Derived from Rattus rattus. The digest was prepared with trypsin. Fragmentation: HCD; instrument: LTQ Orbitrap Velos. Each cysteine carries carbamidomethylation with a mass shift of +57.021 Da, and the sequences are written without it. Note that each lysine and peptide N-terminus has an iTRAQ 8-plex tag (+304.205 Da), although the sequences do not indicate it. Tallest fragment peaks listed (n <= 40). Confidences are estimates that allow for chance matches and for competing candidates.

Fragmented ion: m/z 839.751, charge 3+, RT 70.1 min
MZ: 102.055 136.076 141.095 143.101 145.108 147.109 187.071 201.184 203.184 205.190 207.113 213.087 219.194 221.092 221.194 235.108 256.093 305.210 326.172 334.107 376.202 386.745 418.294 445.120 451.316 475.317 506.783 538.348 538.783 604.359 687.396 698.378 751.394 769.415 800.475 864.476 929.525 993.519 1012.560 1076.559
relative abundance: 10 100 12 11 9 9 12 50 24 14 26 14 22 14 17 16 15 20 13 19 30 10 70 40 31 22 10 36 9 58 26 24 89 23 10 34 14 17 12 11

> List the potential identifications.
* LGEM[Oxidation]IETAYGESFACSK (0.99)

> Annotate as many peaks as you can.
102.06  imm. E
136.08  imm. Y
187.07  internal GE
207.11  internal AY-CO
221.09  internal YG
235.11  internal AY
305.21  cleaved tag
334.11  internal GEM[Oxidation]
376.20  y4-H2O²⁺
418.29  b1
451.32  y1
475.32  b2
538.35  y2
604.36  b3
687.40  b4-CH4SO
698.38  y3
751.39  b4
769.42  y4
800.48  b5-CH4SO
864.48  b5
929.53  b6-CH4SO
993.52  b6
1076.56  b7-H2O

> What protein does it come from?
Threonine synthase-like 1 (Thnsl1, E9PTK4, Rattus norvegicus), residues 310 to 326.

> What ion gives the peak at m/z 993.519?
m/z 993.519 represents b6, namely the first 6 residues (LGEMIE), charge 1+.